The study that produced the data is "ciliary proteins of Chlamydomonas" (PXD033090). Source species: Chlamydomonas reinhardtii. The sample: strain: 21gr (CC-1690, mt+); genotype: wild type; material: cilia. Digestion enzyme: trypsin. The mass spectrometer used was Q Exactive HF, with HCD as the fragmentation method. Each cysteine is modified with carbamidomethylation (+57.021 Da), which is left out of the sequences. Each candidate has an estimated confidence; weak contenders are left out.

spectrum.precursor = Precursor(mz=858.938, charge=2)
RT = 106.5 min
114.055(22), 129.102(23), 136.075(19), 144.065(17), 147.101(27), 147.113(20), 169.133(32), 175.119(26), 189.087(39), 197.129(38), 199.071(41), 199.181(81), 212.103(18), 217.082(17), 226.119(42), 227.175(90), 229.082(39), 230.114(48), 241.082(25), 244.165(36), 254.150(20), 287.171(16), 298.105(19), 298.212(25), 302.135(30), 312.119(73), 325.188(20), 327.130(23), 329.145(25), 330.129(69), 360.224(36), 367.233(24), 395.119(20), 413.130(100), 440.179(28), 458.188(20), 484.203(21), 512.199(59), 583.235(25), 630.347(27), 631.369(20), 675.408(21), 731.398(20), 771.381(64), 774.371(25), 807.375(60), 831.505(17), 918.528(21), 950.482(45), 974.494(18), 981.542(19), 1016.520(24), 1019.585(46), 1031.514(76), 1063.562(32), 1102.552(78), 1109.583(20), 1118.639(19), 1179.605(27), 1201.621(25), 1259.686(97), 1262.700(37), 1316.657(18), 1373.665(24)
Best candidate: [+42.0106]-ADTQPVLGMMTTGKPK (99%)
Mods: acetylation on the N-terminus | Chemical formula: C73H125N19O24S2 | Intensity explained: 28% | Bond coverage: 8 of 15 | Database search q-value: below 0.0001 | Protein match: Uncharacterized protein (CHLRE_06g278194v5, A8J907) | Precursor neutral mass: 1715.861 Da | Stretches of unproven order: P5-V6, G8-K14
Assigned peaks: y1 (147.113); y2 (244.165); y9 (950.482); y10 (1063.562); y12 (1259.686); y12^2 (630.347); b1 (114.055); b2 (229.082); b3 (330.129); b4 (458.188); y1-H2O (129.102); b3-H2O (312.119); b4-H2O (440.179); a3 (302.135); int TGK (287.171); int QPV (325.188); int PVLG (367.233)